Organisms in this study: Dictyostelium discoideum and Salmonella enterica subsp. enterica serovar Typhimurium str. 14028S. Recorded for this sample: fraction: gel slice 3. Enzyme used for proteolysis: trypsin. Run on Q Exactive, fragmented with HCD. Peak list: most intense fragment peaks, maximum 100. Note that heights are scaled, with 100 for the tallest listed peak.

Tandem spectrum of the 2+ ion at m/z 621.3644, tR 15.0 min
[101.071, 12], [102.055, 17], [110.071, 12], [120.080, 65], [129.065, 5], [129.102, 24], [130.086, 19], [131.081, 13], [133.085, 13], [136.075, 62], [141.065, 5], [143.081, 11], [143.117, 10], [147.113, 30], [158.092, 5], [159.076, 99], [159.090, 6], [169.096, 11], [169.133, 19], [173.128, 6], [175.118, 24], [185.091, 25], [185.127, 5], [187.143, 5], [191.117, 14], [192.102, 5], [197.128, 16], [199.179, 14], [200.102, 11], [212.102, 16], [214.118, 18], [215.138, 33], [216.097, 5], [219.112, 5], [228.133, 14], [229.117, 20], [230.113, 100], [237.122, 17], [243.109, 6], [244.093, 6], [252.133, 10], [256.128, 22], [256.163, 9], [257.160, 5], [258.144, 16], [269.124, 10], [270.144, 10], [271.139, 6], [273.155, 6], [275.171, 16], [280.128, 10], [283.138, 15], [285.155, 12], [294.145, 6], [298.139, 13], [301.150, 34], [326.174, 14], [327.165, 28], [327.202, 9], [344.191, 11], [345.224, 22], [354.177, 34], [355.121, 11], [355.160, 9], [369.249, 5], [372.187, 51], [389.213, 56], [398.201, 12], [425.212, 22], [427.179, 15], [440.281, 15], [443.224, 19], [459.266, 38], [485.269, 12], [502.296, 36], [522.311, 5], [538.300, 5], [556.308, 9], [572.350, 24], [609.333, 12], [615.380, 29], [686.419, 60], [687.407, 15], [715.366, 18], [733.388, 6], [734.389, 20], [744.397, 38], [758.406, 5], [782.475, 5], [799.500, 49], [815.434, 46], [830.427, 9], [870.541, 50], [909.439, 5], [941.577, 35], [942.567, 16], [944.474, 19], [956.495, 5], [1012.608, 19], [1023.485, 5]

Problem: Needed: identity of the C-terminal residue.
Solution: Residue: lysine (K).

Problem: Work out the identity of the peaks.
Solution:
147.11 → y1 +K
275.17 → y2 +Q
389.21 → y3 +N
502.30 → y4 +L
615.38 → y5 +L
686.42 → y6 +A
799.50 → y7 +L
870.54 → y8 +A
941.58 → y9 +A
1012.61 → y10 +A
159.08 → b2 +TG
230.11 → b3 +A
301.15 → b4 +A
372.19 → b5 +A
443.22 → b6 +A
556.31 → b7 +L
129.10 → y1-H2O
130.09 → y1-NH3
257.16 → y2-H2O
258.14 → y2-NH3
485.27 → y4-NH3
782.48 → y7-NH3
141.07 → b2-H2O
212.10 → b3-H2O
283.14 → b4-H2O
354.18 → b5-H2O
425.21 → b6-H2O
538.30 → b7-H2O
609.33 → b8-H2O
131.08 → a2
273.16 → a4
344.19 → a5
129.07 → int GA
143.08 → int AA
185.13 → int AL
200.10 → int GAA
214.12 → int AAA
228.13 → int LN
243.11 → int NQ
256.16 → int AAL
271.14 → int GAAA
285.16 → int AAAA
327.20 → int AAAL
369.25 → int ALAL
101.07 → immonium Q

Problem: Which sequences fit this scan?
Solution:
  TGAAAALALLNQK	99%

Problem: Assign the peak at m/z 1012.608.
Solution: Ion y10 is the peak at m/z 1012.608: the last 10 residues (AAALALLNQK), charge 1+.